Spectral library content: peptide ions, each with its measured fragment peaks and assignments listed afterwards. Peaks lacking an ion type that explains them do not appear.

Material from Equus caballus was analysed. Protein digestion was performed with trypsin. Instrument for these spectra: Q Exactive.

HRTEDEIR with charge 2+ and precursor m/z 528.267
110.072 (100.0) imm. H
288.203 (90.4) y2
175.119 (88.8) y1
639.285 (55.8) b5
768.328 (45.7) b6
417.246 (34.4) y3
277.141 (28.1) b2-NH3
762.362 (24.8) y6
158.093 (22.5) y1-NH3
519.755 (17.4) prec-NH3²⁺
112.087 (15.5) imm. R-NH3
294.167 (12.3) b2
271.177 (12.1) y2-NH3
320.146 (11.9) b5²⁺
740.331 (11.8) a6
459.735 (6.1) y7²⁺
Probability: 0.99